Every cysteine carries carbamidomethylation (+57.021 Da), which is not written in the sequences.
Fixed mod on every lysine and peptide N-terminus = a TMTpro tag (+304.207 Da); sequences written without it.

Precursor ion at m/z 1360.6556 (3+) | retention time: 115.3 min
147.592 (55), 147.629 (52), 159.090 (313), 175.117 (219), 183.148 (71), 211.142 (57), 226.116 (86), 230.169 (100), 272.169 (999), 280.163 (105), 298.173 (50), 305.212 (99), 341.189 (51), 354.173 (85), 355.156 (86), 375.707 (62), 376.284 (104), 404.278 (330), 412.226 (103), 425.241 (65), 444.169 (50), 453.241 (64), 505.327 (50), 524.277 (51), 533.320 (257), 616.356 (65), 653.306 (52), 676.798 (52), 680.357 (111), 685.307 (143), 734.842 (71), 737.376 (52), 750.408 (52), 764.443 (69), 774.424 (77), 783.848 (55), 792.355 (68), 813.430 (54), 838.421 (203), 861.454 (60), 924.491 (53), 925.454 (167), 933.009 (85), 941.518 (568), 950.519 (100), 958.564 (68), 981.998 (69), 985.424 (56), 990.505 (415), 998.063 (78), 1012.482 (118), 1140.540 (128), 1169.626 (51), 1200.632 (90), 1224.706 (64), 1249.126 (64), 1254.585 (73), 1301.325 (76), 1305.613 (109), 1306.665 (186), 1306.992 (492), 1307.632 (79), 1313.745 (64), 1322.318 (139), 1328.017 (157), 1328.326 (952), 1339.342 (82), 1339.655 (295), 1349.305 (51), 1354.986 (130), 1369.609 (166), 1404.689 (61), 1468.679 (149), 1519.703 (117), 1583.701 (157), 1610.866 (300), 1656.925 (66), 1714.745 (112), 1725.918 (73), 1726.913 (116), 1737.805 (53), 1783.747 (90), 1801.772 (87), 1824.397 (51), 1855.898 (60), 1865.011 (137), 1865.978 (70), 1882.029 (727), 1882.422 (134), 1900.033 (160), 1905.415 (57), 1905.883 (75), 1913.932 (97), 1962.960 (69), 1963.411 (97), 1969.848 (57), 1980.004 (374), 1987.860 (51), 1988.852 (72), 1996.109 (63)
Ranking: {"VEM[Oxidation]GTSSQNDVDMSWIPQETLNQINKAS[Phospho]PR": "almost certain, 99%"}
Modifications: oxidation on M3 and phosphorylation on S28; Calculated mass: 4078.9626 Da; Precursor mass error: -4.3 ppm; Backbone bonds with an ion: 20 of 29; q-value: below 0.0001; Observed mass: 4078.945 Da
Peak identities: imm. W = 159.090, y1 = 175.117, int. IP-CO = 183.148, int. IP = 211.142, int. PQ = 226.116, y2 = 272.169, whole tag = 305.212, y3-H3PO4 = 341.189, int. PQE = 355.156, a1 = 376.284, b1 = 404.278, y4-H3PO4 = 412.226, int. NDVD = 444.169, a2 = 505.327, b2 = 533.320, b3-CH4SO = 616.356, b3 = 680.357, b4 = 737.376, y11-H3PO4^2 = 764.443, b5-CH4SO = 774.424, y11^2 = 813.430, b5 = 838.421, b6-CH4SO = 861.454, y5-H2O = 924.491, b6 = 925.454, y14-H3PO4^2 = 941.518, y6-H3PO4 = 958.564, y14-NH3^2 = 981.998, y14^2 = 990.505, y15-H3PO4^2 = 998.063, b7 = 1012.482, b8 = 1140.540, y7 = 1169.626, y18^2 = 1249.126, b9 = 1254.585, b10-CH4SO = 1305.613, y9-H3PO4 = 1313.745, b10 = 1369.609, b11 = 1468.679, b12-CH4SO = 1519.703, b12 = 1583.701, y12-H3PO4 = 1656.925, b13 = 1714.745, b14-H2O = 1783.747, b14 = 1801.772, b28-H3PO4^2 = 1855.898, y14-H3PO4 = 1882.029, b15-H2O = 1969.848, y14 = 1980.004, b15 = 1987.860, b15 iso1 = 1988.852

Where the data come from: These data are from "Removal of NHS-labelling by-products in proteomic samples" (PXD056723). Species listed for the study: Homo sapiens and Bos taurus. Experimental condition: strain: Expi293; material: cell line tryptic peptides; treatment: pooled quench conditions; extract: phosphopeptide enriched (Zr IMAC); pooled channels: Tris, hydroxylamine, methylamine quench. enzyme=trypsin. Peptides were fragmented with HCD and the spectra were recorded on Orbitrap Ascend.